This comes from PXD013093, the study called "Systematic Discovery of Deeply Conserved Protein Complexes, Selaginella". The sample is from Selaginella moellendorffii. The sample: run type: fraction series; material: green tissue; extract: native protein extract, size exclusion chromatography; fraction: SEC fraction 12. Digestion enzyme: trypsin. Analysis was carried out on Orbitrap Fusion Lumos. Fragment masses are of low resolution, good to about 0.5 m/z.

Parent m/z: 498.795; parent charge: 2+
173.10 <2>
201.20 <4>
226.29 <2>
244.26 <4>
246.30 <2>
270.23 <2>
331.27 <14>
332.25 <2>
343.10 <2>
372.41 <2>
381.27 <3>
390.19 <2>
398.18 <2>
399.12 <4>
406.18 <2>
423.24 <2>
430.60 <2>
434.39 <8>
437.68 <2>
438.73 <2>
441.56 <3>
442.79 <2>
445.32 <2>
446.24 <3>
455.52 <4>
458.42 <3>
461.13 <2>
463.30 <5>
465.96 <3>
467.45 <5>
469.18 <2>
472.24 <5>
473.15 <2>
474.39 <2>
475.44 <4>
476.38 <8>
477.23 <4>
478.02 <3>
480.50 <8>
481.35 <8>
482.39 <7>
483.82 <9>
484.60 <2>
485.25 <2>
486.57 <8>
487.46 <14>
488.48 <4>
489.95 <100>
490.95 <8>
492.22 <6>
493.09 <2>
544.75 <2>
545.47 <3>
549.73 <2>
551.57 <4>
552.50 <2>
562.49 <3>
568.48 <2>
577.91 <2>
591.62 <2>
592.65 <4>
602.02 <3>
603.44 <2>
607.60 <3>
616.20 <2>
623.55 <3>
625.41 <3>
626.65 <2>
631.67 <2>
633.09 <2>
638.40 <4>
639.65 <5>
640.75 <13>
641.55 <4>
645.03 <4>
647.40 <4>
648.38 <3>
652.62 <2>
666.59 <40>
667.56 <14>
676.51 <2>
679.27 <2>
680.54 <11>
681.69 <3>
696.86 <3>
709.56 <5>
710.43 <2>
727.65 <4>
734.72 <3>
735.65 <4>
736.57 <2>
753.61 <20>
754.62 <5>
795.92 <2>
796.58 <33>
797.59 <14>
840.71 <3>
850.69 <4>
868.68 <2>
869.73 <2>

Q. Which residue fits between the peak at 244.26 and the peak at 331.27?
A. The observed gap, 87.01, agrees with the residue mass of serine (S), 87.03.

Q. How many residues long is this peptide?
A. A total of 9 residues.

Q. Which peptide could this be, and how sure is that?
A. RLPAIDSPK
Confidence: secure, 99%

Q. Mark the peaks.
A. p-H2O^2+ 489.95, b6 666.59, b7 753.61, y3 331.27, b6 M+1 667.56, b7 M+1 754.62, y7-H2O 709.56, y2 244.26, b8 850.69, b5 551.57, b7-H2O 735.65, y8 840.71, b2 270.23, y7-H2O M+1 710.43

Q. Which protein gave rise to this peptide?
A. COP9 signalosome complex subunit 6 (CSN6-1, D8QMU4), residues 243 to 251.

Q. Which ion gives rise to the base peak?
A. The peak at m/z 489.95 belongs to p-H2O^2+, i.e. the whole peptide after loss of water.

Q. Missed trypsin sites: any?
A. missed=1; after R1.